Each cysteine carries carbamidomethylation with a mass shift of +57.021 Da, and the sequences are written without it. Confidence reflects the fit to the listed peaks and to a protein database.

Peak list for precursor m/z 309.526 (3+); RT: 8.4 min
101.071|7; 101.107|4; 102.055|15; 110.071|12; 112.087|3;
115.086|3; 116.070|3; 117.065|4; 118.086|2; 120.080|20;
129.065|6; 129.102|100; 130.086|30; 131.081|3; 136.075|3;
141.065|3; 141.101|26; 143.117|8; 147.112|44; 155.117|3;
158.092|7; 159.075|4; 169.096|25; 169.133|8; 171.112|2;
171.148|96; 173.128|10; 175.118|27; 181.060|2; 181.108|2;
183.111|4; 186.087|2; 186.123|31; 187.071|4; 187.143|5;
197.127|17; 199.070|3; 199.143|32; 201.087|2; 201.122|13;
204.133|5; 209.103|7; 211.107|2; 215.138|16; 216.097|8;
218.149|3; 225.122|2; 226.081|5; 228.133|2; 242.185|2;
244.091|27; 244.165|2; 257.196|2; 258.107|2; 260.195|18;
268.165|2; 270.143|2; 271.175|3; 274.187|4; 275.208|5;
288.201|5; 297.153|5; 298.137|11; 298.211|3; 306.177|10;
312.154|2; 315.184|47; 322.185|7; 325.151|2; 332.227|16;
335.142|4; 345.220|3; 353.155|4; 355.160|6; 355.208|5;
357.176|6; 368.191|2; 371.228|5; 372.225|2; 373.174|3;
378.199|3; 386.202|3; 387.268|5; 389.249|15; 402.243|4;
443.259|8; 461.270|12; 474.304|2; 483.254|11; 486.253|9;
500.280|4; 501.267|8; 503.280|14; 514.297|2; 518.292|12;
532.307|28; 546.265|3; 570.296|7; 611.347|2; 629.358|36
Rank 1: VVVPAEGKK - firm
Calculated monoisotopic mass: 925.5597 Da | Bonds covered: 7 of 8 | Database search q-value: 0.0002 | Measured neutral mass: 925.556 Da | Order taken from the database: none
Annotated peaks: [(101.11, "K immonium"), (102.06, "E immonium"), (129.10, "y_1-H2O"), (130.09, "y_1-NH3"), (147.11, "y_1"), (171.15, "a_2"), (199.14, "b_2"), (257.20, "y_2-H2O"), (258.11, "internal AEG"), (268.17, "internal VPA"), (275.21, "y_2"), (298.14, "internal PAE"), (298.21, "b_3"), (306.18, "y_6-H2O++"), (315.18, "y_6++"), (332.23, "y_3"), (355.16, "internal PAEG"), (386.20, "internal AEGK"), (443.26, "y_4-H2O"), (461.27, "y_4"), (483.25, "internal PAEGK"), (514.30, "y_5-H2O"), (532.31, "y_5"), (611.35, "y_6-H2O"), (629.36, "y_6")]

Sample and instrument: Cleaved with trypsin. Which instrument and fragmentation? Q Exactive HF and HCD.